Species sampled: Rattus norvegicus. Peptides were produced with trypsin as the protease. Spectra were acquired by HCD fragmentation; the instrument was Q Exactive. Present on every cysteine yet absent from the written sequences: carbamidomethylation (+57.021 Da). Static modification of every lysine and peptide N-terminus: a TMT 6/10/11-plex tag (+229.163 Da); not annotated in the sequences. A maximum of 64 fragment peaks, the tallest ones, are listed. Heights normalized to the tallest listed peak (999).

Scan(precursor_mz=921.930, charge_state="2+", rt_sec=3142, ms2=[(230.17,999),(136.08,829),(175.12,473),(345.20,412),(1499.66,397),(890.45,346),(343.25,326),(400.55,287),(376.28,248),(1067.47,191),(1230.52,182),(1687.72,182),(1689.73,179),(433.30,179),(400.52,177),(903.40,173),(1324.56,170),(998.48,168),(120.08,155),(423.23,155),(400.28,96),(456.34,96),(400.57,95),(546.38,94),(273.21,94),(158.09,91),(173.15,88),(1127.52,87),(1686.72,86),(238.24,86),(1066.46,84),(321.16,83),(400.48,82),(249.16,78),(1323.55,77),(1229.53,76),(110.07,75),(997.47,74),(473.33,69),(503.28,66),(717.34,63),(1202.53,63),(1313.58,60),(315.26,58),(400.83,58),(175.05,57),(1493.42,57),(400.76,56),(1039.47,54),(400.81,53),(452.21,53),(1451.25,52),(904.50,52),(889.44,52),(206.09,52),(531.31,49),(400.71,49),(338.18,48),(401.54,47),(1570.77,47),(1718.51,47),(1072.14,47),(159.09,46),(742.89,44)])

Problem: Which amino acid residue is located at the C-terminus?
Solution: Residue: arginine (R).

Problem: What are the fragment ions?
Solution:
y1	175.12
y2	338.18
y7	997.47
b1	345.20
b4	717.34
b6	903.40
b7	1066.46
b8	1229.53
y1-NH3	158.09
y2-NH3	321.16
a2	503.28
Imm-Y	136.08
Imm-W	159.09
intact tag	230.17

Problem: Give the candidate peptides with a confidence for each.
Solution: {"DWGEEGYYYLYR": "99%"}

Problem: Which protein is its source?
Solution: Cathepsin F (Ctsf, Q499S6), residues 434 to 445.

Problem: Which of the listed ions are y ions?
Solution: y1, y2 and y7.